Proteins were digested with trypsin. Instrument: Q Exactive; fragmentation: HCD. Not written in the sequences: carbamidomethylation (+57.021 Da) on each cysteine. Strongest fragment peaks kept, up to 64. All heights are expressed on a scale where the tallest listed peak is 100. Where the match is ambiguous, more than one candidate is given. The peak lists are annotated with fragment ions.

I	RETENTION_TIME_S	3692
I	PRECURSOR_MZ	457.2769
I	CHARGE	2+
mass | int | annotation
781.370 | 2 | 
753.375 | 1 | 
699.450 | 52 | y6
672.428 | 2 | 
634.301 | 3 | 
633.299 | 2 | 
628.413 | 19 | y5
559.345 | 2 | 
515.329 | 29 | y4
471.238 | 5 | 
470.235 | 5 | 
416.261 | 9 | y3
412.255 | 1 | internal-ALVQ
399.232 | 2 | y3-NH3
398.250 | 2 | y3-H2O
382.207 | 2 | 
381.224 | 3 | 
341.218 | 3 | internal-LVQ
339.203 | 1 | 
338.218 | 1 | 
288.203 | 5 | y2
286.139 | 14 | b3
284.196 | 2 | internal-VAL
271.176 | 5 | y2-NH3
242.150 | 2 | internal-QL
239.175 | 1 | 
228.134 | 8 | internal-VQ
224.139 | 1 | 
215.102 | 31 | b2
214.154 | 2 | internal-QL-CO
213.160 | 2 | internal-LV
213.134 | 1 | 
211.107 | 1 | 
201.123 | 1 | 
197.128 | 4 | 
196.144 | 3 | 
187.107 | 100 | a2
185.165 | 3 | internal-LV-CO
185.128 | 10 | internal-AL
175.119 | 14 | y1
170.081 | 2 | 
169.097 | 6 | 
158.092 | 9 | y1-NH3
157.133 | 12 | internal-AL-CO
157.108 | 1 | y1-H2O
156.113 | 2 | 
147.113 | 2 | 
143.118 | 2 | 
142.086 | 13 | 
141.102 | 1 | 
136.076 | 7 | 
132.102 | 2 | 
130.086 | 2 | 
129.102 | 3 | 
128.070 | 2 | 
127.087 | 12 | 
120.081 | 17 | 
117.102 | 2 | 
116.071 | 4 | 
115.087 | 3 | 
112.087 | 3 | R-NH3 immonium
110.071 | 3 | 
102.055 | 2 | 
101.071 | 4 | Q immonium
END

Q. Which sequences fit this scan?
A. DVALVQLR (confidence 0.99)

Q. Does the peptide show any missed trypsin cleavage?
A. It has none.

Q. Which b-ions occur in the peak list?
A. b2 and b3.